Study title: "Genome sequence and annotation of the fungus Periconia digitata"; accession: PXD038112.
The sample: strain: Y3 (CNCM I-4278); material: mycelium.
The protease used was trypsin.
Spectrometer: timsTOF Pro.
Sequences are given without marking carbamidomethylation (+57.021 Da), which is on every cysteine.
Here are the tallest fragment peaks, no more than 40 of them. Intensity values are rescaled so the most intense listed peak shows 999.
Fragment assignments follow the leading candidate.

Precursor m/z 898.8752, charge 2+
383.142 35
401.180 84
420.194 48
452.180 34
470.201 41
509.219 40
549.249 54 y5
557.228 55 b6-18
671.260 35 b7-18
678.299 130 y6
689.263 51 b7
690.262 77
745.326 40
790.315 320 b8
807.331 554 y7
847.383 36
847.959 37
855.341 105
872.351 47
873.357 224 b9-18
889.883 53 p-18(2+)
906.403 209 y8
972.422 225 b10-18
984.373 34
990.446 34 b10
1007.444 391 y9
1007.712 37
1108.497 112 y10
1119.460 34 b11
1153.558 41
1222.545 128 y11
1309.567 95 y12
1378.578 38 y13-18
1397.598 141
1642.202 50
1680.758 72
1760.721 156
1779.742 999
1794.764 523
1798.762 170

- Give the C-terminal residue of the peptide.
  Lysine, symbol K.

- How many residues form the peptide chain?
  Length: 17 residues.

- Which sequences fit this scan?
  [Gln->pyro-Glu]-QSTTSSNTTVEEEDASK [secure]

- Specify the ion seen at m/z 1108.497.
  The peak at m/z 1108.497 is the ion y10, which here means the last 10 residues (TTVEEEDASK), charge 1+.

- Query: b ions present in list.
  b7, b8, b10 and b11.

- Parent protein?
  STF2-like protein (PDIGIT_LOCUS11208, A0A9W4ULB0), residues 241 to 257.